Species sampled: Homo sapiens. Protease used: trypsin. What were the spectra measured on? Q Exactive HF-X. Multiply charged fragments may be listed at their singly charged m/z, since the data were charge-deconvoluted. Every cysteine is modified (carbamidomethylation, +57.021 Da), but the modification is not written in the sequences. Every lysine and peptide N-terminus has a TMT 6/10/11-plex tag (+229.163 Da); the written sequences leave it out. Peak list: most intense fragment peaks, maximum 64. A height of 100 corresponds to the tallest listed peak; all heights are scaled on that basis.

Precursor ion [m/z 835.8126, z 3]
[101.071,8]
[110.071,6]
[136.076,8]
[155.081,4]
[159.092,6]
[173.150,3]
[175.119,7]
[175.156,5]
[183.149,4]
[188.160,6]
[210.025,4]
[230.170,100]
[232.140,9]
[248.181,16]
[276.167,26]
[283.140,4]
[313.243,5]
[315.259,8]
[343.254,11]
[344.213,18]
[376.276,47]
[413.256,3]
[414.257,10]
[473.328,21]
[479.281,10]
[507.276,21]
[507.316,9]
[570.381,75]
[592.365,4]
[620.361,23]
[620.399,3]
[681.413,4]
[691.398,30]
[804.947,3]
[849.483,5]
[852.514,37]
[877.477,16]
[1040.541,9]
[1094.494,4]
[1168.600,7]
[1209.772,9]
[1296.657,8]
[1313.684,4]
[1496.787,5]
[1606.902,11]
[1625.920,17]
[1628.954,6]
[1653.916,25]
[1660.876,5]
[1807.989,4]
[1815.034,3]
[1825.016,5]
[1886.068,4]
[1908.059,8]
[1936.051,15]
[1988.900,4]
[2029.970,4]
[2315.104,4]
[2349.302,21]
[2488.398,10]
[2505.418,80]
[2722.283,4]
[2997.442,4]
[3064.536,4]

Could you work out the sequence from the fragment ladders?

The precursor, m/z 835.8126 with charge state 3+, has neutral mass 2504.416 Da.

With water plus a proton (19.018) as the starting point, the y ladder from the C-terminus reads:
y1 376.276: +357.258 = K(+229.16)
y2 473.328: +97.052 = P
y3 570.381: +97.053 = P
y? 852.514: +282.133 = residues not identified by this step
y? 1209.772: +357.258 = K(+229.16)
y? 1628.954: +419.182 = residues not identified by this step
y? 1815.034: +186.080 = W
y? 1886.068: +71.034 = A
How far from the last y ion to MH+? 619.36 = residues not identified by this step

b ions, from the N-terminus, starting at a proton (1.007):
b1 344.213: +343.206 = N with the terminal +229.16
b2 507.276: +163.063 = Y
b3 620.361: +113.085 = L/I
b4 691.398: +71.037 = A
b5 877.477: +186.079 = W
b6 1040.541: +163.064 = Y
b7 1168.600: +128.059 = Q
b8 1296.657: +128.057 = Q
b9 1653.916: +357.259 = K(+229.16)
b11 1807.989: +154.073 = a gap (could be G + P, in either order)
b12 1936.051: +128.062 = Q
Taking water and the last b ion from MH+ leaves 551.36 = residues not identified by this step

Partial sequence: NYLAWYQQK{154.073}QPPK. Mass does not tell L from I, so L stands for either.

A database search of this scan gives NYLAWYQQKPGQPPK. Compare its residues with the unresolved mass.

The gap of 154.073 is PG, calculated 154.074.
Total: 2504.415 Da calculated, 2504.416 Da from the precursor.

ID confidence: very strong, 99%
Peak assignments:
101.071	immonium Q
136.076	immonium Y
155.081	int PG
159.092	immonium W
230.170	whole tag
283.140	int PGQ
344.213	b1
376.276	y1
473.328	y2
479.281	a2
507.276	b2
570.381	y3
592.365	a3
620.361	b3
681.413	y4-NH3
691.398	b4
849.483	a5
852.514	y6
877.477	b5
1040.541	b6
1168.600	b7
1209.772	y7
1296.657	b8
1625.920	a9
1628.954	y10
1653.916	b9
1807.989	b11
1815.034	y11
1886.068	y12
1908.059	a12
1936.051	b12
2505.418	prec